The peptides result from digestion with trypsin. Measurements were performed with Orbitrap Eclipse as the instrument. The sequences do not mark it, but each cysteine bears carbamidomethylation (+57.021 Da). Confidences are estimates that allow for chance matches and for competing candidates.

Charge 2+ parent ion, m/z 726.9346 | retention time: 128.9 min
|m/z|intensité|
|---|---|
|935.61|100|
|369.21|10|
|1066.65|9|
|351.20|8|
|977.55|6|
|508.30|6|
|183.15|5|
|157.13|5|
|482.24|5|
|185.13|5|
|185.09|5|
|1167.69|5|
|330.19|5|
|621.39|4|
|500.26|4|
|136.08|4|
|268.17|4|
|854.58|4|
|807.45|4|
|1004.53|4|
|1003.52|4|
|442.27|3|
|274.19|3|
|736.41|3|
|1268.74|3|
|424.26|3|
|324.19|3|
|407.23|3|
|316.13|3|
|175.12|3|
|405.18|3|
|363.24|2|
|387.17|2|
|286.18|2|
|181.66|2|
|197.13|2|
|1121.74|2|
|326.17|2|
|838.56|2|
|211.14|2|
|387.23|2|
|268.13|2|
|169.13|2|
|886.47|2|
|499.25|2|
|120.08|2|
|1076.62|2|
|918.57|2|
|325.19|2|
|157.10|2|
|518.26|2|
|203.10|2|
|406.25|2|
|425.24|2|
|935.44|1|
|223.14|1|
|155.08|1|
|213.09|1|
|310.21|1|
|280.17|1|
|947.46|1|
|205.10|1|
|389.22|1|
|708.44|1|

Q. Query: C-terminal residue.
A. R, arginine.

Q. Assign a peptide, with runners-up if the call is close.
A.
* ALTTMPIPVIAAVR [confident]

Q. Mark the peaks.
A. 157.13 is a2, 169.13 is internal PV-CO, 175.12 is y1, 183.15 is internal PI-CO, 185.09 is internal TT-H2O, 185.13 is b2, 197.13 is internal PV, 203.10 is internal TT, 211.14 is internal PI, 268.17 is b3-H2O, 274.19 is y2, 286.18 is b3, 310.21 is internal IPV, 363.24 is y7 2+, 369.21 is b4-H2O, 387.23 is b4, 500.26 is b5-H2O, 518.26 is b5, 708.44 is y7-NH3, 807.45 is b8-H2O, 838.56 is y8, 918.57 is y9-NH3, 935.61 is y9, 1066.65 is y10, 1167.69 is y11, 1268.74 is y12

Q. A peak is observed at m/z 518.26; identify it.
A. The peak at m/z 518.26 is assigned to b5, which represents the first 5 residues (ALTTM), charge 1+.

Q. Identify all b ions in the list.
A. b2, b3, b4 and b5.

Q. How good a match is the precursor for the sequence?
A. The m/z should be 726.9340 in theory, so the error is +0.9 ppm.